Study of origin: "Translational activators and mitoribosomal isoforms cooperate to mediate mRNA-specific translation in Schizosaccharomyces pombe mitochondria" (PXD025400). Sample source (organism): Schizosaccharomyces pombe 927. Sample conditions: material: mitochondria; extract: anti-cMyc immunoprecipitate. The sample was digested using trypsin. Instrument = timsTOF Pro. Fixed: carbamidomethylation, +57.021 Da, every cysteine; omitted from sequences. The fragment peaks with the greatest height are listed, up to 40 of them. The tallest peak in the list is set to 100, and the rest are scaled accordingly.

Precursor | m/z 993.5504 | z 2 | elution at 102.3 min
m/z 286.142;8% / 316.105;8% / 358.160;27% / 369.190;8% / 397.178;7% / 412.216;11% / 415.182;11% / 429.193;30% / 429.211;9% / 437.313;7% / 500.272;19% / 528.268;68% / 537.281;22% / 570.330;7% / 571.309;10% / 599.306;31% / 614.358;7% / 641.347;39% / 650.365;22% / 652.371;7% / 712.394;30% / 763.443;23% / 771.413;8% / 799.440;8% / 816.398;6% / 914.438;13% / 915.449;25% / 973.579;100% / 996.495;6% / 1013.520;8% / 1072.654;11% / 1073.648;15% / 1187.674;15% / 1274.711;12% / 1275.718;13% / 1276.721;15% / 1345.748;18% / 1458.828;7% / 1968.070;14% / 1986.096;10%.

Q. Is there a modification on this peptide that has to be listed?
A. No reportable modification.

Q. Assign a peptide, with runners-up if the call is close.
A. IEDAVLASDVPILLTNFR, 99%

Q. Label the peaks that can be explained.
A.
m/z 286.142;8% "int(DAV)" / 316.105;8% "unassigned" / 358.160;27% "b3" / 369.190;8% "unassigned" / 397.178;7% "unassigned" / 412.216;11% "unassigned" / 415.182;11% "int(EDAV)" / 429.193;30% "b4" / 429.211;9% "unassigned" / 437.313;7% "int(PILL)" / 500.272;19% "a5" / 528.268;68% "b5" / 537.281;22% "y4" / 570.330;7% "unassigned" / 571.309;10% "unassigned" / 599.306;31% "unassigned" / 614.358;7% "unassigned" / 641.347;39% "b6" / 650.365;22% "y5" / 652.371;7% "unassigned" / 712.394;30% "b7" / 763.443;23% "y6" / 771.413;8% "unassigned" / 799.440;8% "unassigned" / 816.398;6% "unassigned" / 914.438;13% "b9" / 915.449;25% "unassigned" / 973.579;100% "y8" / 996.495;6% "unassigned" / 1013.520;8% "b10" / 1072.654;11% "y9" / 1073.648;15% "unassigned" / 1187.674;15% "y10" / 1274.711;12% "y11" / 1275.718;13% "y11 M+1" / 1276.721;15% "y11 M+2" / 1345.748;18% "y12" / 1458.828;7% "y13" / 1968.070;14% "unassigned" / 1986.096;10% "precursor".